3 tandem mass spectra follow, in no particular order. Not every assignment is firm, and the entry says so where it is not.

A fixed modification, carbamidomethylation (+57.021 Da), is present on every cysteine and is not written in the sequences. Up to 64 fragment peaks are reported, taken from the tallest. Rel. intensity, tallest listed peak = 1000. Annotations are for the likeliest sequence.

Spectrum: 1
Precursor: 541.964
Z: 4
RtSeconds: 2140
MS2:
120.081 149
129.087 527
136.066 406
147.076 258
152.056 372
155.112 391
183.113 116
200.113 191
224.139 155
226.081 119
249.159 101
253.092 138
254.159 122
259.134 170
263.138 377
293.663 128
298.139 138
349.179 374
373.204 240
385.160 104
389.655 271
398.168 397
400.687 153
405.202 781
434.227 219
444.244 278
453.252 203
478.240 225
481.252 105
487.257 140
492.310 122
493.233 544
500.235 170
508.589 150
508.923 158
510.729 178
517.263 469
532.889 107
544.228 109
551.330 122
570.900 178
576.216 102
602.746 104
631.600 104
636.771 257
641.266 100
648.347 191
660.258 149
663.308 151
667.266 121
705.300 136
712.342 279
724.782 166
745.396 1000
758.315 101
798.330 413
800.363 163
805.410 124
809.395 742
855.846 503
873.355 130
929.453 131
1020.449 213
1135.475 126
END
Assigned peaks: imm F = 120.08; y2 = 263.14; b8-H3PO4++ = 398.17; y6++ = 400.69; y8++ = 510.73; y14+++ = 570.90; y10++ = 636.77; y5 = 663.31; y11++ = 705.30; y13++ = 798.33; y6 = 800.36; y14++ = 855.85; y8 = 1020.45; y9 = 1135.48
Call: SS(ph)SLDGEHHDGYHRDEPF
ID confidence: about even
Lower-ranked matches: S(ph)SSLDGEHHDGYHRDEPF - less likely; SSS(ph)LDGEHHDGYHRDEPF - less likely

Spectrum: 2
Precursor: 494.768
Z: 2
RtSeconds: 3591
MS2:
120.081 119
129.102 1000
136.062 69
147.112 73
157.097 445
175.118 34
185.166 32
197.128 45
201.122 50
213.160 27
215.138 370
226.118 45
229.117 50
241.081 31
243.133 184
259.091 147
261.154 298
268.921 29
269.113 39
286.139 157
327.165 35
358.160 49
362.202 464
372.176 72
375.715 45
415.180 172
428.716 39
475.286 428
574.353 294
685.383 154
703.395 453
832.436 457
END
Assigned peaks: a1 = 129.10; y1 = 147.11; b1 = 157.10; int(LT-H2O) = 197.13; int(EV-CO) = 201.12; int(VL) = 213.16; int(LT) = 215.14; int(EV) = 229.12; int(EE-H2O) = 241.08; int(EE) = 259.09; y2 = 261.15; b2 = 286.14; int(EEV) = 358.16; y3 = 362.20; b3 = 415.18; y4 = 475.29; y5 = 574.35; y6-H2O = 685.38; y6 = 703.40; y7 = 832.44
Call: (carb)-LEEVLTNK
ID confidence: highly likely
Matched intensity: 87%

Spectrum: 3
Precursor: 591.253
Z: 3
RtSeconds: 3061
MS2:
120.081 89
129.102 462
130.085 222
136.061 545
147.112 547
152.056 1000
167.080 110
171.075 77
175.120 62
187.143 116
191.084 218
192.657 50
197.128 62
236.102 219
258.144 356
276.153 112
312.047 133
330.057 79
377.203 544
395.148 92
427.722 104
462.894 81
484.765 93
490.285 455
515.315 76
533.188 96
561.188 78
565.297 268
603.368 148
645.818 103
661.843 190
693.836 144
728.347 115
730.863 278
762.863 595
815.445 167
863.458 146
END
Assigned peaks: y1-H2O = 129.10; y1-NH3 = 130.09; y1 = 147.11; a2 = 191.08; y2-H2O = 258.14; y2 = 276.15; y3 = 377.20; int(PCH) = 395.15; y11+++ = 462.89; y4 = 490.29; y9++ = 565.30; y5 = 603.37; y11-CH4SO++ = 661.84; y11++ = 693.84; y12-H3PO4++ = 728.35; y7-CH4SO = 815.45
Call: MSS(ph)PCHIEM(ox)ILTEK
ID confidence: highly likely
Lower-ranked matches: MS(ph)SPCHIEM(ox)ILTEK - less likely
Matched intensity: 50%

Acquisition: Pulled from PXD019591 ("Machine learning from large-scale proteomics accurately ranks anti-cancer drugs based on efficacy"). The sample under study is from Homo sapiens. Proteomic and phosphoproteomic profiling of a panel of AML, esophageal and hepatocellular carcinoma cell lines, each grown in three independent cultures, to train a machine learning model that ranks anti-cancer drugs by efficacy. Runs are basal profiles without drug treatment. Cleaved with trypsin. Spectra were acquired on Q Exactive Plus.